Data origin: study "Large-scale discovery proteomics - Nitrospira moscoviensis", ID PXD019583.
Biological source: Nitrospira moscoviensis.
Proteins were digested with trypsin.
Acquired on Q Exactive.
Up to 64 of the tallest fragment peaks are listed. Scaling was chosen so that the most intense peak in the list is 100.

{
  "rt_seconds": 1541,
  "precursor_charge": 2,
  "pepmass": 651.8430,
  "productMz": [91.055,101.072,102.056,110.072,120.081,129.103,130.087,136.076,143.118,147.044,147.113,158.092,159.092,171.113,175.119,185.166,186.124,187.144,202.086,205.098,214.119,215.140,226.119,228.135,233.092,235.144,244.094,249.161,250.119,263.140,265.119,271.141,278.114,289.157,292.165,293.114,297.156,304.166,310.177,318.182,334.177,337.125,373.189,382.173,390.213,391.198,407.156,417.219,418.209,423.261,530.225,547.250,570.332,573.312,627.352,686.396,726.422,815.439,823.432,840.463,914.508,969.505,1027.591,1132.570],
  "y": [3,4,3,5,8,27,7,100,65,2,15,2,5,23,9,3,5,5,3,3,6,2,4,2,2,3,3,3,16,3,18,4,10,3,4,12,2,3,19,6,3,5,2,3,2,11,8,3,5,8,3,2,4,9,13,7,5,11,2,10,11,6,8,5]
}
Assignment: AVYENVGFIYK [confident, 99%]
Modifications: none; Elemental formula: C63H91N13O17; Theoretical neutral mass: 1301.6656 Da; Error: +4.5 ppm; Matched intensity: 71%; Bond coverage: 9 of 10; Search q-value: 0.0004; Organism: Nitrospira moscoviensis; Measured neutral mass: 1301.671 Da; Residues whose order the peaks leave open: A1-V2
Peak identities: 102.056 Imm-E; 120.081 Imm-F; 129.103 y1-H2O; 130.087 y1-NH3; 136.076 Imm-Y; 143.118 a2; 147.113 y1; 171.113 b2; 186.124 internal NV-CO; 205.098 internal GF; 214.119 internal NV; 235.144 internal VY-CO; 244.094 internal EN; 263.140 internal VY; 265.119 internal YE-CO; 271.141 internal NVG; 292.165 y2-H2O; 293.114 internal YE; 304.166 internal VGF; 310.177 y2; 318.182 internal GFI; 334.177 b3; 407.156 internal YEN; 418.209 internal NVGF; 423.261 y3; 570.332 y4; 627.352 y5; 726.422 y6; 823.432 y7-NH3; 840.463 y7; 969.505 y8; 1132.570 y9